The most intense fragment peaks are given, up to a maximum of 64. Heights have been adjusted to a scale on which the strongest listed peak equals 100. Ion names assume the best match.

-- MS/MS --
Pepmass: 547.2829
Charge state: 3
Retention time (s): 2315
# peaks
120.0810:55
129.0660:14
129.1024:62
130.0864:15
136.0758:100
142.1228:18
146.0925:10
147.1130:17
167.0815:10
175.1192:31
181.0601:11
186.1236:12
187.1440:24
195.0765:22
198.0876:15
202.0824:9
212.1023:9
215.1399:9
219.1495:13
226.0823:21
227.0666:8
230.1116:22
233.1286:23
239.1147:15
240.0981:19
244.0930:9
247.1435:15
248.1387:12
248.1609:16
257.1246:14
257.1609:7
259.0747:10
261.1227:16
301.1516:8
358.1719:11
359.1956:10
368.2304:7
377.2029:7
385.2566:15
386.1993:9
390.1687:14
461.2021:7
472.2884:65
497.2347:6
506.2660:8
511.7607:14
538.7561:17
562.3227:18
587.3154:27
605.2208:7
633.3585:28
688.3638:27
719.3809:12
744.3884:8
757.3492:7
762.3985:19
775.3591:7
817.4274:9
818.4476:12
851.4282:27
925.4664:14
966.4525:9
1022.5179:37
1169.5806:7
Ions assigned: 147.1130 -> y1 +K, 248.1609 -> y2 +T, 377.2029 -> y3 +E, 562.3227 -> y5 +GK, 633.3585 -> y6 +A, 762.3985 -> y7 +E, 925.4664 -> y8 +Y, 1022.5179 -> y9 +P, 511.7607 -> y9++, 1169.5806 -> y10 +F, 215.1399 -> b2 +IT, 129.1024 -> y1-H2O, 130.0864 -> y1-NH3, 359.1956 -> y3-H2O, 744.3884 -> y7-H2O, 187.1440 -> a2, 257.1609 -> AGK internal, 358.1719 -> TQQ internal, 390.1687 -> PYE internal, 461.2021 -> PYEA internal, 120.0810 -> imm(F), 136.0758 -> imm(Y)
Putative peptide: ITQQFPYEAGKETK 99%
Calculated mass: 1638.8253 Da
Bonds covered: 10 of 13
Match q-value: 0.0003
From protein: GGDEF domain protein (TDE_1456, Q73MQ2)
Position in protein: 261-274
Taxon: Treponema denticola
Stretches of unproven order: I1-T2, G10-K11
Probable co-eluting peptide: QDYTDSPLR [z=2] - 175.1192 -> y1, 244.0930 -> b2, 385.2566 -> y3, 472.2884 -> y4, 587.3154 -> y5, 688.3638 -> y6, 851.4282 -> y7, 966.4525 -> y8

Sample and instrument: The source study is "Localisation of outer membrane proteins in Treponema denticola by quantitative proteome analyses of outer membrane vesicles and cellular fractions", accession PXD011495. Origin (species): Treponema denticola ATCC 35405. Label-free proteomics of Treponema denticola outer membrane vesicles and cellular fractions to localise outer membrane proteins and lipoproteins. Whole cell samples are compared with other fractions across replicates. Conditions of this sample: strain: ATCC 35405. Digestion: trypsin. MS/MS on Q Exactive, fragmentation by HCD.